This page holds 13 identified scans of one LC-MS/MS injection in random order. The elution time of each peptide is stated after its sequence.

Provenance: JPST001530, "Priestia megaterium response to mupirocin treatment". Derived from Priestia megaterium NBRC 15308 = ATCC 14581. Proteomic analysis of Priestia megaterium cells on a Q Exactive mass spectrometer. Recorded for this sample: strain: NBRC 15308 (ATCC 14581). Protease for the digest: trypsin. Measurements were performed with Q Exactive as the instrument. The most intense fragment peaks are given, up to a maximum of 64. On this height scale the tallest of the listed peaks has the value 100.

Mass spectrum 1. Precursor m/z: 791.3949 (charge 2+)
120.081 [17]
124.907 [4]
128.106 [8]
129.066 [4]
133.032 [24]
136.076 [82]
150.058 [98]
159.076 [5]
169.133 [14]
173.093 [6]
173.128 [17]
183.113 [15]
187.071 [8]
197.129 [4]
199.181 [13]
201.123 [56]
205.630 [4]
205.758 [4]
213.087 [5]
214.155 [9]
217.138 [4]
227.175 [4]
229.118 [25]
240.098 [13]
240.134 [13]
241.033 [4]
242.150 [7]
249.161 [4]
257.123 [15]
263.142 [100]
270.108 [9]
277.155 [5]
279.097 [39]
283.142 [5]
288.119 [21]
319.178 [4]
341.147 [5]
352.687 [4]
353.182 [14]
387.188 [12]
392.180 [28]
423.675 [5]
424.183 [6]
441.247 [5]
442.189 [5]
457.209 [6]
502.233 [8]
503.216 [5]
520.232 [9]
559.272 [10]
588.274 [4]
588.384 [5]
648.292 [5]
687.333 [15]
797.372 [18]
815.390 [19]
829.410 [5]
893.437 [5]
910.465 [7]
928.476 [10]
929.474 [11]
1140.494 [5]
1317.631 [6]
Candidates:
- VTGETAQQLYDILM	99%
Annotation:
* 136.076 = immonium Y
* 150.058 = y1
* 159.076 = int(TG)
* 173.093 = int(TA)
* 173.128 = a2
* 183.113 = b2-H2O
* 187.071 = int(GE)
* 199.181 = int(IL-CO)
* 201.123 = b2
* 214.155 = int(QL-CO)
* 227.175 = int(IL)
* 229.118 = int(DI)
* 240.134 = b3-H2O
* 242.150 = int(QL)
* 249.161 = int(LY-CO)
* 257.123 = int(QQ)
* 263.142 = y2
* 270.108 = int(TGE-H2O)
* 277.155 = int(LY)
* 279.097 = int(YD)
* 288.119 = int(TGE)
* 387.188 = b4
* 392.180 = int(LYD)
* 441.247 = int(AQQL)
* 559.272 = b6
* 687.333 = b7
* 797.372 = b8-H2O
* 815.390 = b8
* 910.465 = b9-H2O
* 928.476 = b9
* 929.474 = b9 13C
Elution time: 104.4 minutes

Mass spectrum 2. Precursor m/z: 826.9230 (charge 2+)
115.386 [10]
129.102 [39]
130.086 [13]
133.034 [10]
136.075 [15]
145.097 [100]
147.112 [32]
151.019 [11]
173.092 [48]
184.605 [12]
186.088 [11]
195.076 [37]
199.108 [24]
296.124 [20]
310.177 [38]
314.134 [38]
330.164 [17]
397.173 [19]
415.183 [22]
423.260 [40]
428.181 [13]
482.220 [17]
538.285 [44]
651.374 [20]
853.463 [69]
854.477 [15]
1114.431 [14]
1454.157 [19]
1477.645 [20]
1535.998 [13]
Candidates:
- TANPTDTVTTLDLYK	99%
Annotation:
* 129.102 = y1-H2O
* 130.086 = y1-NH3
* 136.075 = immonium Y
* 145.097 = a2
* 147.112 = y1
* 173.092 = b2
* 186.088 = int(AN)
* 199.108 = int(PT)
* 296.124 = int(PTD-H2O)
* 310.177 = y2
* 314.134 = int(PTD)
* 330.164 = int(TLD)
* 415.183 = int(PTDT)
* 423.260 = y3
* 428.181 = int(NPTD)
* 538.285 = y4
* 651.374 = y5
* 853.463 = y7
Elution time: 69.3 minutes

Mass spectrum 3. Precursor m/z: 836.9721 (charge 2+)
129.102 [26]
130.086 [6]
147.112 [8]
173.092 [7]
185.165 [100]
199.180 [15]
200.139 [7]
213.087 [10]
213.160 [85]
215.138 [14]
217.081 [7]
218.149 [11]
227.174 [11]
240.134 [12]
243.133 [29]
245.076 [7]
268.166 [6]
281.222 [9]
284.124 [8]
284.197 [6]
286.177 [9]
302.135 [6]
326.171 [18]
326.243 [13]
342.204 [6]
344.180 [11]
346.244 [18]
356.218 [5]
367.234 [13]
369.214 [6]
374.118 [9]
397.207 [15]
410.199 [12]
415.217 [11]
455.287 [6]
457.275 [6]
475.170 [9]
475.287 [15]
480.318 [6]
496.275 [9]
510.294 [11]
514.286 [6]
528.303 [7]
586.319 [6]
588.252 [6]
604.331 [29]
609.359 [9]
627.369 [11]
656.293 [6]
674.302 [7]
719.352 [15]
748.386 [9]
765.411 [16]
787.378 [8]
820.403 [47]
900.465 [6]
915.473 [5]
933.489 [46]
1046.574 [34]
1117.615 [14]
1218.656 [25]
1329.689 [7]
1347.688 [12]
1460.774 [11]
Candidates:
- VIIETALLTDEEKAK	99%
Annotation:
* 129.102 = y1-H2O
* 130.086 = y1-NH3
* 147.112 = y1
* 173.092 = int(TA)
* 185.165 = a2
* 199.180 = int(II-CO)
* 200.139 = y2-H2O
* 213.160 = b2
* 215.138 = int(LT)
* 217.081 = int(TD)
* 218.149 = y2
* 227.174 = int(II)
* 243.133 = int(IE)
* 245.076 = int(DE)
* 268.166 = int(TAL-H2O)
* 284.124 = int(ETA-H2O)
* 286.177 = int(TAL)
* 302.135 = int(ETA)
* 326.171 = int(IET-H2O)
* 326.243 = b3
* 344.180 = int(IET)
* 346.244 = y3
* 356.218 = int(IIE)
* 374.118 = int(DEE)
* 415.217 = int(IETA)
* 455.287 = b4
* 457.275 = y4-H2O
* 475.287 = y4
* 586.319 = y5-H2O
* 604.331 = y5
* 609.359 = b6-H2O
* 627.369 = b6
* 719.352 = y6
* 820.403 = y7
* 915.473 = y8-H2O
* 933.489 = y8
* 1046.574 = y9
* 1117.615 = y10
* 1218.656 = y11
* 1329.689 = y12-H2O
* 1347.688 = y12
* 1460.774 = y13
Elution time: 59.8 minutes

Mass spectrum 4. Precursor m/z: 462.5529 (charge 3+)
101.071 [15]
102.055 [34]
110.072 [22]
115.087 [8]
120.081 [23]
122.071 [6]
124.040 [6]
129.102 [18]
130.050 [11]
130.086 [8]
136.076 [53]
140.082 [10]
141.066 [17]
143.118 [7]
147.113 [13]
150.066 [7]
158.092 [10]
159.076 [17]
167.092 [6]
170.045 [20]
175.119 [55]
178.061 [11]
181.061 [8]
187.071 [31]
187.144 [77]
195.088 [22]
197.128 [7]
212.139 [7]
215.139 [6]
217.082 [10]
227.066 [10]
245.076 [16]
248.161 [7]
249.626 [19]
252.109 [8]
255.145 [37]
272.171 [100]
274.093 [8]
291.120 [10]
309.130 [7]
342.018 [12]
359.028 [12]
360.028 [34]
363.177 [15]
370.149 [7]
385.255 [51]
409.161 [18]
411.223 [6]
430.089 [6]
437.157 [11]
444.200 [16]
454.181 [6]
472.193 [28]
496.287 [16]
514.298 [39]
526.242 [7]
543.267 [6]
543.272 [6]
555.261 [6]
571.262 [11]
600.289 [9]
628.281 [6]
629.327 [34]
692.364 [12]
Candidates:
- GHGGYVGEDEIPR	99%
Annotation:
* 102.055 = immonium E
* 110.072 = immonium H
* 136.076 = immonium Y
* 158.092 = y1-NH3
* 159.076 = int(GE-CO)
* 167.092 = a2
* 175.119 = y1
* 187.071 = int(GE)
* 195.088 = b2
* 217.082 = int(ED-CO)
* 227.066 = int(ED-H2O)
* 245.076 = int(ED)
* 252.109 = b3
* 255.145 = y2-NH3
* 272.171 = y2
* 291.120 = b4-H2O
* 309.130 = b4
* 385.255 = y3
* 444.200 = a5
* 454.181 = b5-H2O
* 472.193 = b5
* 496.287 = y4-H2O
* 514.298 = y4
* 543.267 = a6
* 571.262 = b6
* 600.289 = a7
* 628.281 = b7
* 629.327 = y5
Elution time: 27.0 minutes

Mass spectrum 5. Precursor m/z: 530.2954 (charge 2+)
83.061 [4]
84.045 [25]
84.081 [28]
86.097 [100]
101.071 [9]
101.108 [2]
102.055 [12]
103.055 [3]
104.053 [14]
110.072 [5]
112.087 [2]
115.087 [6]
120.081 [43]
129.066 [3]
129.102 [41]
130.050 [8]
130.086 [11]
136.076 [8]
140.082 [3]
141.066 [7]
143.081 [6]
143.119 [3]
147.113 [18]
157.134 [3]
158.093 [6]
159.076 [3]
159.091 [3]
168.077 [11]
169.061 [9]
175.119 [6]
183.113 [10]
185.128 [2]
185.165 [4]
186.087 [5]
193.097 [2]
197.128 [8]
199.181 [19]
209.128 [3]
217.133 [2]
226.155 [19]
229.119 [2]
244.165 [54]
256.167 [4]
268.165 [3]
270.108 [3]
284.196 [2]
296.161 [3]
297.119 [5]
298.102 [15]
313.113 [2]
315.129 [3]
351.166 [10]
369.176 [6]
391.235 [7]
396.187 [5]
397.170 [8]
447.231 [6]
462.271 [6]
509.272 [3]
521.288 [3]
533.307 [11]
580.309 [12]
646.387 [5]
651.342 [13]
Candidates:
- QGEVLAAFPK	99%
Annotation:
* 84.045 = immonium E-H2O
* 84.081 = immonium K-NH3
* 86.097 = immonium L/I
* 101.071 = a1
* 101.108 = immonium K
* 102.055 = immonium E
* 115.087 = int(AA-CO)
* 120.081 = immonium F
* 129.102 = y1-H2O
* 130.086 = y1-NH3
* 143.081 = int(AA)
* 147.113 = y1
* 157.134 = int(LA-CO)
* 158.093 = a2
* 168.077 = b2-H2O
* 169.061 = b2-NH3
* 185.128 = int(LA)
* 186.087 = b2
* 226.155 = y2-H2O
* 229.119 = int(EV)
* 244.165 = y2
* 256.167 = int(LAA)
* 284.196 = int(VLA)
* 297.119 = b3-H2O
* 298.102 = b3-NH3
* 315.129 = b3
* 391.235 = y3
* 396.187 = b4-H2O
* 397.170 = b4-NH3
* 462.271 = y4
* 509.272 = b5-H2O
* 521.288 = parent-H2O++
* 533.307 = y5
* 580.309 = b6-H2O
* 646.387 = y6
* 651.342 = b7-H2O
Elution time: 51.7 minutes

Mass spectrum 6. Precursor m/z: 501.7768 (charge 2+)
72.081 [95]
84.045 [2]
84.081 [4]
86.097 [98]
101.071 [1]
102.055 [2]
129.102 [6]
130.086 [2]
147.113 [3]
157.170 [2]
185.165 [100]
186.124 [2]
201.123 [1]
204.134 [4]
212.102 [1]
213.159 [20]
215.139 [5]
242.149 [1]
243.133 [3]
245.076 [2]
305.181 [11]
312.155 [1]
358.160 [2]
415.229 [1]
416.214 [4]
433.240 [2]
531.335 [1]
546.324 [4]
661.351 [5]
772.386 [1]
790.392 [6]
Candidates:
- VLEDIQTGK	99%
Annotation:
* 72.081 = immonium V
* 84.045 = immonium E-H2O
* 84.081 = immonium K-NH3
* 86.097 = immonium L/I
* 101.071 = immonium Q
* 102.055 = immonium E
* 129.102 = y1-H2O
* 130.086 = y1-NH3
* 147.113 = y1
* 185.165 = a2
* 186.124 = y2-H2O
* 204.134 = y2
* 213.159 = b2
* 215.139 = int(LE-CO)
* 242.149 = int(IQ)
* 243.133 = int(LE)
* 245.076 = int(ED)
* 305.181 = y3
* 358.160 = int(LED)
* 415.229 = y4-H2O
* 416.214 = y4-NH3
* 433.240 = y4
* 546.324 = y5
* 661.351 = y6
* 772.386 = y7-H2O
* 790.392 = y7
Elution time: 24.8 minutes

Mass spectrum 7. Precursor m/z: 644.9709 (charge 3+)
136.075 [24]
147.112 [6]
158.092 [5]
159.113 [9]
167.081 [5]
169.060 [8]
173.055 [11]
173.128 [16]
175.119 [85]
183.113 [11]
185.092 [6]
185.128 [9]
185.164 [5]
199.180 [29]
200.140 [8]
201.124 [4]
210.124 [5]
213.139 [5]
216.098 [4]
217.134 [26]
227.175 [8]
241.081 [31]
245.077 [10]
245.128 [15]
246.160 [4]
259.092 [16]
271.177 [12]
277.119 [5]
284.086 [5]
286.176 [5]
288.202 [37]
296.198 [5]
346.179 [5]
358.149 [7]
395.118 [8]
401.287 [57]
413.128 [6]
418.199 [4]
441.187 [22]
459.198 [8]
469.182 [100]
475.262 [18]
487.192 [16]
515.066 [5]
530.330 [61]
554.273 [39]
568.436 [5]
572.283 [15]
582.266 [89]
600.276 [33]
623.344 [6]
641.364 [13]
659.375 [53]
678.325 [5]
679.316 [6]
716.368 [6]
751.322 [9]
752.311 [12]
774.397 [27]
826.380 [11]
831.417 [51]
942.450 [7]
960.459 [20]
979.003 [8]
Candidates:
- EGYHIPFEEGDEEILR	99%
Annotation:
* 136.075 = immonium Y
* 158.092 = y1-NH3
* 169.060 = b2-H2O
* 173.055 = int(GD)
* 175.119 = y1
* 199.180 = int(IL-CO)
* 217.134 = int(PF-CO)
* 227.175 = int(IL)
* 241.081 = int(EE-H2O)
* 245.077 = int(DE)
* 245.128 = int(PF)
* 259.092 = int(EE)
* 271.177 = y2-NH3
* 277.119 = int(FE)
* 288.202 = y2
* 358.149 = int(GYH)
* 401.287 = y3
* 459.198 = a4
* 469.182 = b4-H2O
* 487.192 = b4
* 530.330 = y4
* 572.283 = a5
* 582.266 = b5-H2O
* 600.276 = b5
* 641.364 = y5-H2O
* 659.375 = y5
* 679.316 = b6-H2O
* 774.397 = y6
* 826.380 = b7-H2O
* 831.417 = y7
* 942.450 = y8-H2O
* 960.459 = y8
Elution time: 78.4 minutes

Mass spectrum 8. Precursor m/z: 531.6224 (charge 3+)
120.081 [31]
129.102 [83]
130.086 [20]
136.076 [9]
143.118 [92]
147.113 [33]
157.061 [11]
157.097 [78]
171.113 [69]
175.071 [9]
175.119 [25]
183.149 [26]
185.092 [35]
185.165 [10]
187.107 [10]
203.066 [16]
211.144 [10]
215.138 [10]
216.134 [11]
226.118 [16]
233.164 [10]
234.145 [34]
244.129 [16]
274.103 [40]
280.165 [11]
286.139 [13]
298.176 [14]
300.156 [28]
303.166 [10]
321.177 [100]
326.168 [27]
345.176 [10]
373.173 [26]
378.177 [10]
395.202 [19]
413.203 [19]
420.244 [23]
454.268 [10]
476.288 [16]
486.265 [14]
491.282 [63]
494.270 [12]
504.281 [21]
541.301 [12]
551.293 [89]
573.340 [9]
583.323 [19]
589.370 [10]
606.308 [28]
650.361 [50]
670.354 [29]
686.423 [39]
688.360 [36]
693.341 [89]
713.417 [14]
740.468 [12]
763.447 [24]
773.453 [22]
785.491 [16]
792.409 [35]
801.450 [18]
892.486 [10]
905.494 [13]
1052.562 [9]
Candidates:
- SPLDKFIVSDAVSSK	99%
Annotation:
* 120.081 = immonium F
* 129.102 = y1-H2O
* 130.086 = y1-NH3
* 143.118 = int(AV-CO)
* 147.113 = y1
* 157.061 = int(SS-H2O)
* 157.097 = a2
* 171.113 = int(AV)
* 175.071 = int(SS)
* 183.149 = int(PL-CO)
* 185.092 = b2
* 187.107 = int(VS)
* 203.066 = int(SD)
* 211.144 = int(PL)
* 216.134 = y2-H2O
* 234.145 = y2
* 244.129 = int(DK)
* 274.103 = int(SDA)
* 280.165 = b3-H2O
* 286.139 = int(DAV)
* 298.176 = b3
* 303.166 = y3-H2O
* 321.177 = y3
* 326.168 = int(PLD)
* 345.176 = int(AVSS)
* 373.173 = int(VSDA)
* 413.203 = b4
* 420.244 = y4
* 454.268 = int(PLDK)
* 491.282 = y5
* 504.281 = int(LDKF)
* 541.301 = b5
* 606.308 = y6
* 670.354 = b6-H2O
* 688.360 = b6
* 693.341 = y7
* 773.453 = a7
* 792.409 = y8
* 801.450 = b7
* 905.494 = y9
* 1052.562 = y10
Elution time: 64.1 minutes

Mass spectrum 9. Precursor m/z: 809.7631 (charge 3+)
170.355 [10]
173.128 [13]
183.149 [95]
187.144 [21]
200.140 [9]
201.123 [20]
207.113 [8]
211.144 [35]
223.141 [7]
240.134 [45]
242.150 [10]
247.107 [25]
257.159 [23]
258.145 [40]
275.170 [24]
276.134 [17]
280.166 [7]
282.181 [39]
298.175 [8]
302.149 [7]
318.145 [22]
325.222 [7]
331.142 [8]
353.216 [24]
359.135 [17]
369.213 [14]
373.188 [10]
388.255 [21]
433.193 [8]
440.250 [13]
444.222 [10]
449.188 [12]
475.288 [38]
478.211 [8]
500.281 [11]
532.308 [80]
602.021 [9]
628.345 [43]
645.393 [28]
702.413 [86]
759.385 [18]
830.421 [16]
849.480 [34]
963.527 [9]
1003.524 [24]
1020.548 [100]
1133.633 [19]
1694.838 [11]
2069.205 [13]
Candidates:
- LSPIAAFGAMAYTIGNFGIGSLQK	99%
Annotation:
* 173.128 = a2
* 183.149 = int(PI-CO)
* 201.123 = b2
* 211.144 = int(PI)
* 242.150 = int(LQ)
* 257.159 = y2-H2O
* 258.145 = y2-NH3
* 275.170 = y2
* 276.134 = int(AFG)
* 280.166 = b3-H2O
* 282.181 = int(PIA)
* 298.175 = b3
* 331.142 = int(GAMA)
* 353.216 = int(PIAA)
* 369.213 = int(SPIA)
* 388.255 = y3
* 475.288 = y4
* 532.308 = y5
* 645.393 = y6
* 702.413 = y7
* 849.480 = y8
* 963.527 = y9
* 1003.524 = y10-NH3
* 1020.548 = y10
* 1133.633 = y11
Elution time: 109.8 minutes

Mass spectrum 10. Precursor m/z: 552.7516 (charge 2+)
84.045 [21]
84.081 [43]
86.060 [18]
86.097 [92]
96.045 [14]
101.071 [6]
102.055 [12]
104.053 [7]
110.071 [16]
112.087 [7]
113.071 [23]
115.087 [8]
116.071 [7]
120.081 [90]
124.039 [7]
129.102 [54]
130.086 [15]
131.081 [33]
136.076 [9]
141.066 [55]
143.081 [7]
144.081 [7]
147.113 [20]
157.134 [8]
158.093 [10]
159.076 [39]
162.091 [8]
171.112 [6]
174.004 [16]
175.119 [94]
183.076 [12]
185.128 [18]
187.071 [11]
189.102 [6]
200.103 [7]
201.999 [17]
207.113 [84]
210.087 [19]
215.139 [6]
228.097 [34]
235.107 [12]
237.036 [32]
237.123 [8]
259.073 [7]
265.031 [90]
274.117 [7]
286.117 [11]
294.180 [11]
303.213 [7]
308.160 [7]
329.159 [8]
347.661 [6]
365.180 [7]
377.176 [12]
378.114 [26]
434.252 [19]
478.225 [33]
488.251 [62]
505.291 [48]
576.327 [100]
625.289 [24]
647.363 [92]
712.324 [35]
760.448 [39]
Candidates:
- GTSFSFTSDR	99%
Annotation:
* 112.087 = immonium R-NH3
* 120.081 = immonium F
* 131.081 = a2
* 141.066 = b2-H2O
* 158.093 = y1-NH3
* 159.076 = b2
* 175.119 = y1
* 228.097 = b3-H2O
* 347.661 = y6-H2O++
* 377.176 = y3
* 478.225 = y4
* 625.289 = y5
* 712.324 = y6
Elution time: 39.5 minutes

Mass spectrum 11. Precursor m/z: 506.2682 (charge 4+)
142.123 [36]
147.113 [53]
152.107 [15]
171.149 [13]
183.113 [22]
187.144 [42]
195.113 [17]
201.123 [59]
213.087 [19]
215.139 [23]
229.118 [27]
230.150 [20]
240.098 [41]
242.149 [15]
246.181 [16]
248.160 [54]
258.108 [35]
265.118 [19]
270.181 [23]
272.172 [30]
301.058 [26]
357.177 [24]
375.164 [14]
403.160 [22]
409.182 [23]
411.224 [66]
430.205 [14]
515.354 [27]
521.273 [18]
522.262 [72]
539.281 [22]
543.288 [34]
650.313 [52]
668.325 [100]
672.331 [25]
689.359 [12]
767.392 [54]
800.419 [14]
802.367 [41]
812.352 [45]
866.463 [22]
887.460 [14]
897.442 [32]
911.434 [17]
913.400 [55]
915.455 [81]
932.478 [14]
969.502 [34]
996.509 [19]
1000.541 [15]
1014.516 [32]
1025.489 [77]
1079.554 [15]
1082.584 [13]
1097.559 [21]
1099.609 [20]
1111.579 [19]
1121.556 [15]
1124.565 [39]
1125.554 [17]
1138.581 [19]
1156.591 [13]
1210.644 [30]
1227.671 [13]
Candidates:
- LTGRDEKDIQVVEQYTK	99%
Annotation:
* 147.113 = y1
* 187.144 = a2
* 201.123 = int(DI-CO)
* 215.139 = b2
* 229.118 = int(DI)
* 230.150 = y2-H2O
* 240.098 = int(EQ-H2O)
* 242.149 = int(IQ)
* 248.160 = y2
* 258.108 = int(EQ)
* 265.118 = int(YT)
* 357.177 = int(DIQ)
* 411.224 = y3
* 430.205 = int(TGRD)
* 521.273 = y4-H2O
* 539.281 = y4
* 543.288 = b5
* 650.313 = y5-H2O
* 668.325 = y5
* 672.331 = b6
* 767.392 = y6
* 800.419 = b7
* 866.463 = y7
* 887.460 = a8
* 897.442 = b8-H2O
* 915.455 = b8
* 1138.581 = b10-H2O
* 1156.591 = b10
Elution time: 42.4 minutes

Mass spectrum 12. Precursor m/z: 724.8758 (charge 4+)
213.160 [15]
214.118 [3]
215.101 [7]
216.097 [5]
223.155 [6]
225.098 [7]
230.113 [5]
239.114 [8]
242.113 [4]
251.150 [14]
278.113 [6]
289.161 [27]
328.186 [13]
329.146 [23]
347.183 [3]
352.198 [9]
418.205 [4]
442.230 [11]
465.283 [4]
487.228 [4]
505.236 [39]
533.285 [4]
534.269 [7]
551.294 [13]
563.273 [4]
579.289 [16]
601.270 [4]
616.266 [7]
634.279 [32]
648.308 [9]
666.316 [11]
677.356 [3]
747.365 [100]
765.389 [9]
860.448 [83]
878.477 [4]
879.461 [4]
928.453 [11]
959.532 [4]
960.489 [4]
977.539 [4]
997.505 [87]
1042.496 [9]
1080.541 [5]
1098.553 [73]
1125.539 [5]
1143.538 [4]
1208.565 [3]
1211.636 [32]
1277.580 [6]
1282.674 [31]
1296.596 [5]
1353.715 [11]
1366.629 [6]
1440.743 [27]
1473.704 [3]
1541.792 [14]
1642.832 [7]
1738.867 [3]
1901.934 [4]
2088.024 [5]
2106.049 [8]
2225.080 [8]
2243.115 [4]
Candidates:
- VIDVNLHSVYNTTSAALTHLLESEGGR	99%
Annotation:
* 213.160 = b2
* 214.118 = int(VN)
* 215.101 = int(DV)
* 216.097 = int(NT)
* 223.155 = int(LH-CO)
* 225.098 = int(HS)
* 230.113 = int(SAA)
* 239.114 = int(TH)
* 251.150 = int(LH)
* 278.113 = int(YN)
* 289.161 = y3
* 328.186 = b3
* 329.146 = int(DVN)
* 352.198 = int(LTH)
* 418.205 = y4
* 442.230 = int(IDVN)
* 465.283 = int(LTHL)
* 487.228 = y5-H2O
* 505.236 = y5
* 616.266 = y6-H2O
* 634.279 = y6
* 677.356 = y13++
* 747.365 = y7
* 860.448 = y8
* 878.477 = b8
* 959.532 = b9-H2O
* 977.539 = b9
* 997.505 = y9
* 1080.541 = y10-H2O
* 1098.553 = y10
* 1211.636 = y11
* 1282.674 = y12
* 1353.715 = y13
* 1440.743 = y14
* 1541.792 = y15
* 1642.832 = y16
* 1738.867 = y17-H2O
* 1901.934 = y18-H2O
* 2088.024 = y20-H2O
* 2106.049 = y20
* 2225.080 = y21-H2O
* 2243.115 = y21
Elution time: 100.8 minutes

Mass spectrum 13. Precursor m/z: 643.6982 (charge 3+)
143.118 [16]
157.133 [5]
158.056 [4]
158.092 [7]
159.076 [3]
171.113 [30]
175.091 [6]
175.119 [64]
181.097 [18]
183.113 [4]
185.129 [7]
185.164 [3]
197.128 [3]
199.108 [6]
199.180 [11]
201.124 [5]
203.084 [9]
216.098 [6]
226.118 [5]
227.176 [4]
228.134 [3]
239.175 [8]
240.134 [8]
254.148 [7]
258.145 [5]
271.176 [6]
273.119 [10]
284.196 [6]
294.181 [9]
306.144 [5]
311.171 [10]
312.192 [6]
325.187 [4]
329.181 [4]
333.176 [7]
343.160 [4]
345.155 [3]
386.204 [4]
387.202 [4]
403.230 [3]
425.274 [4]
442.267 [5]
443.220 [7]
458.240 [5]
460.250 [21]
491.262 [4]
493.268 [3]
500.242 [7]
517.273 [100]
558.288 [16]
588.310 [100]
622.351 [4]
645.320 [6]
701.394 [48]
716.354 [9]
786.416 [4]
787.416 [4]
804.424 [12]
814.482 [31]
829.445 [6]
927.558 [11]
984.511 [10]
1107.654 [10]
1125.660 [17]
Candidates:
- VALSAFSQPTILLAGGLDR	99%
Annotation:
* 143.118 = a2
* 157.133 = int(AL-CO)
* 158.092 = y1-NH3
* 159.076 = int(SA)
* 171.113 = b2
* 175.119 = y1
* 181.097 = int(PT-H2O)
* 183.113 = int(LS-H2O)
* 185.129 = int(AL)
* 199.108 = int(PT)
* 199.180 = int(IL-CO)
* 201.124 = int(LS)
* 216.098 = int(SQ)
* 226.118 = int(QP)
* 227.176 = int(IL)
* 228.134 = int(GGL)
* 273.119 = y2-NH3
* 284.196 = b3
* 294.181 = int(PTI-H2O)
* 306.144 = int(SAF)
* 312.192 = int(PTI)
* 343.160 = int(GGLD)
* 386.204 = y3-NH3
* 403.230 = y3
* 425.274 = int(PTIL)
* 442.267 = b5
* 443.220 = y4-NH3
* 460.250 = y4
* 500.242 = y5-NH3
* 517.273 = y5
* 588.310 = y6
* 701.394 = y7
* 786.416 = b8-H2O
* 804.424 = b8
* 814.482 = y8
* 927.558 = y9
* 984.511 = b10-H2O
* 1107.654 = y11-H2O
* 1125.660 = y11
Elution time: 100.6 minutes